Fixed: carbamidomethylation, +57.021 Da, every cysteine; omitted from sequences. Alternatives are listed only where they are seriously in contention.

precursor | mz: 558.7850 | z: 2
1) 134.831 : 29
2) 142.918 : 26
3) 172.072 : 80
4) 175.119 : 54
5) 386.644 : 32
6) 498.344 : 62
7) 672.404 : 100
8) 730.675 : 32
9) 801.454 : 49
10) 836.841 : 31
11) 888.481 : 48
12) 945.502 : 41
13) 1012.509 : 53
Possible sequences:
1) NGGSESSPLIR (99%)
Mods: none; Elemental formula: C45H77N15O18; Share of listed intensity explained: 68%; Cleavages seen: 6 of 10; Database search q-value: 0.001; Protein match: Cubilin (BV898_05892, A0A1W0WY34); Location: 40-50; Neutral mass: 1115.555 Da
Assigned peaks: 172.072 b2 | 175.119 y1 | 498.344 y4 | 672.404 y6 | 801.454 y7 | 888.481 y8 | 945.502 y9

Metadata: The study covers Ramazzottius varieornatus and Hypsibius exemplaris. Sample conditions: material: storage cells; treatment: starved 48 h. The protease here was trypsin. Tandem mass spectra were obtained on Orbitrap Exploris 480 by means of HCD fragmentation.